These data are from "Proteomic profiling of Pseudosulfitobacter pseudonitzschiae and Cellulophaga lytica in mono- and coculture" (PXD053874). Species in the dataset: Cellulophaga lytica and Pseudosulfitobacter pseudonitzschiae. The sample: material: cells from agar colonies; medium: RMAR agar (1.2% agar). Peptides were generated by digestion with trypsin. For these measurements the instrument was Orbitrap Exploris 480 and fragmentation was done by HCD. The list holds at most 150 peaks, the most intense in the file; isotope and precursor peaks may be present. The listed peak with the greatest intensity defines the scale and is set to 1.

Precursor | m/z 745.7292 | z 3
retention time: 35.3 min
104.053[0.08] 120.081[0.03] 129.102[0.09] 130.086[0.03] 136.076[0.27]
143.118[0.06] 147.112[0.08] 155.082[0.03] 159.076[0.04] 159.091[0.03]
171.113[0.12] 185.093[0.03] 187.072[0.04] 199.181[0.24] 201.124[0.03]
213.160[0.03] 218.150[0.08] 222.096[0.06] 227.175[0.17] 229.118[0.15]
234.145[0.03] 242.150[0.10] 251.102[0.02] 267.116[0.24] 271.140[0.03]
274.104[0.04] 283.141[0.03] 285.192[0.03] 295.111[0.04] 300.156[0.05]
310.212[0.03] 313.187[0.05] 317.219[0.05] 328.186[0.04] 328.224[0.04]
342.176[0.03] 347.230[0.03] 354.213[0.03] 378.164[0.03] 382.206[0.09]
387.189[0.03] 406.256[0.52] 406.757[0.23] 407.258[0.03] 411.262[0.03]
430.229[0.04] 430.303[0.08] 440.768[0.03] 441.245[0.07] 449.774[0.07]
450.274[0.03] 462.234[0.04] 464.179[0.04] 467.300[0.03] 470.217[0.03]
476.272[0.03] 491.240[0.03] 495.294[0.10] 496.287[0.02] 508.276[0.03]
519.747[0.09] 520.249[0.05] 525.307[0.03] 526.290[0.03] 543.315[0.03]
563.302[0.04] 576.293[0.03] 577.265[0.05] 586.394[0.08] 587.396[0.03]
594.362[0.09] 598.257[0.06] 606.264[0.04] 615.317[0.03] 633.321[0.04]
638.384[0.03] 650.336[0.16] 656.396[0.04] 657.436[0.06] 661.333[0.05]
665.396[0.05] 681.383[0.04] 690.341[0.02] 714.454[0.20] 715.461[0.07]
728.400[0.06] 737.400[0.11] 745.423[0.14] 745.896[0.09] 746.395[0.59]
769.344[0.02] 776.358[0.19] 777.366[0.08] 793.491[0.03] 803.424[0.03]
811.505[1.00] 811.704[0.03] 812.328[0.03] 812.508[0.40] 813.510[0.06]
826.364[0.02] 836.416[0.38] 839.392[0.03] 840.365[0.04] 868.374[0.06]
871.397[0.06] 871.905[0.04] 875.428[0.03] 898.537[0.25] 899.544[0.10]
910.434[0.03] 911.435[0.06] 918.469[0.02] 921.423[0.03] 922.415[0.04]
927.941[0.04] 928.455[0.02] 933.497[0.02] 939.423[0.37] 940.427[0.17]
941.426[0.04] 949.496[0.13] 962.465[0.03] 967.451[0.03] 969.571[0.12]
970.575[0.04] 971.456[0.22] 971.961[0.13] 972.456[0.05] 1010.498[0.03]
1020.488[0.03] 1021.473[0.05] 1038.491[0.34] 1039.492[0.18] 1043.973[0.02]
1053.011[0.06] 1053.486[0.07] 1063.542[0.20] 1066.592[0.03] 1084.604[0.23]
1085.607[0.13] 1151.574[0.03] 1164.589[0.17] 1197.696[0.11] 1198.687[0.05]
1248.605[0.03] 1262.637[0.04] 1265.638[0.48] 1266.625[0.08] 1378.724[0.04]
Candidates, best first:
  VAAAQGYDYVIDASPGAGVLVAK (0.99)
PTMs: none; Molecular formula: C101H159N25O32; Theoretical neutral mass: 2234.1583 Da; Backbone bonds with an ion: 19 of 22; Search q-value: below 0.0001; Species: Cellulophaga lytica; Observed mass: 2234.166 Da
Ions assigned:
* 147.112 = y1
* 218.150 = y2
* 317.219 = y3
* 430.303 = y4
* 586.394 = y6
* 657.436 = y7
* 714.454 = y8
* 811.505 = y9
* 406.256 = y9++
* 898.537 = y10
* 449.774 = y10++
* 969.571 = y11
* 1084.604 = y12
* 1197.696 = y13
* 171.113 = b2
* 242.150 = b3
* 313.187 = b4
* 441.245 = b5
* 661.333 = b7
* 776.358 = b8
* 939.423 = b9
* 1038.491 = b10
* 1151.574 = b11
* 129.102 = y1-H2O
* 130.086 = y1-NH3
* 201.124 = y2-NH3
* 440.768 = y10-H2O++
* 1066.592 = y12-H2O
* 1020.488 = b10-H2O
* 1021.473 = b10-NH3
* 1248.605 = b12-H2O
* 143.118 = a2
* 285.192 = a4
* 1010.498 = a10
* 155.082 = internal PG
* 159.076 = internal AS
* 185.093 = internal SP
* 187.072 = internal DA
* 213.160 = internal VI
* 229.118 = internal ID
* 271.140 = internal AAQ
* 274.104 = internal DAS
* 283.141 = internal PGAG
* 300.156 = internal IDA
* 328.186 = internal VID
* 342.176 = internal AAAQ
* 378.164 = internal DYV
* 387.189 = internal IDAS
* 464.179 = internal QGYD
* 495.294 = internal PGAGVL
* 136.076 = immonium Y
* 406.757 = y9++ M+1
* 407.258 = y9++ M+2
* 450.274 = y10++ M+1
* 587.396 = y6 M+1
* 715.461 = y8 M+1
* 777.366 = b8 M+1
* 812.508 = y9 M+1
* 813.510 = y9 M+2
* 899.544 = y10 M+1
* 940.427 = b9 M+1
* 941.426 = b9 M+2
* 970.575 = y11 M+1
* 1039.492 = b10 M+1
* 1085.607 = y12 M+1
Likely co-fragmented peptide: ILTTNLWSSELSK, charge 2, m/z 746.41; its peaks: b2 227.175, y2 234.145, b3 328.224, y3 347.230, y4 476.272, b5 543.315, y5 563.302, y6 650.336, b6 656.396, y7 836.416, y8 949.496, y9 1063.542, y10 1164.589, y11 1265.638, y12 1378.724